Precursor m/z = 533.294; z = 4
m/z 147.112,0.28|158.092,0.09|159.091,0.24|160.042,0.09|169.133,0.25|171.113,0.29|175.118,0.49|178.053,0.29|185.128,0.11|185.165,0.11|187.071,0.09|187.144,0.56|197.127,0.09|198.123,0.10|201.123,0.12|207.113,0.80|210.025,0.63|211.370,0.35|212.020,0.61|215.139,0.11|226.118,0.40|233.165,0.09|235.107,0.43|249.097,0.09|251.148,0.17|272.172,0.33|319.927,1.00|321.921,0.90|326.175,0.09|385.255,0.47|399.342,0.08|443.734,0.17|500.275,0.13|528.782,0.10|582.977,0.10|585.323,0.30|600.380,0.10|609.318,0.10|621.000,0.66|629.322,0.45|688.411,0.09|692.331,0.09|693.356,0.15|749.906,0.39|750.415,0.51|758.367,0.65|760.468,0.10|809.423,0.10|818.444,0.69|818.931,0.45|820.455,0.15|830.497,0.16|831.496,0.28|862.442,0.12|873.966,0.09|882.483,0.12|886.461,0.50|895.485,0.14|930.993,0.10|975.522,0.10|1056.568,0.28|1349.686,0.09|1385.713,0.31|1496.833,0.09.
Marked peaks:
175.118  y1
272.172  y2
385.255  y3
500.275  y4
629.322  y5
758.367  y6
886.461  y7
443.734  y7^2
1056.568  y9
528.782  y9^2
585.323  y10^2
1385.713  y12
693.356  y12^2
749.906  y13^2
818.444  y14^2
882.483  y15^2
930.993  y16^2
621.000  y16^3
158.092  y1-NH3
809.423  y14-H2O^2
873.966  y15-NH3^2
692.331  int(PQHLSE)
Candidate: VGIPQHLSELGIKEEDLPR
Estimated probability: 0.99
PTMs: none
Chemical formula: C94H156N26O30
Matched intensity: 38%
Cleavages seen: 14 of 18
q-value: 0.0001
Observed mass: 2129.147 Da
Order not fixed by the main ion series: V1-I3, S8-E9, G11-I12

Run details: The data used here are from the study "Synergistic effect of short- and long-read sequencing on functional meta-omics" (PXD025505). Sample conditions: organism: human gut metagenome; material: feces; clinical group: healthy; extract: protein fraction from sequential DNA/RNA/protein extraction, in-gel tryptic digest. The proteins were cleaved with trypsin. The instrument used was Q Exactive HF.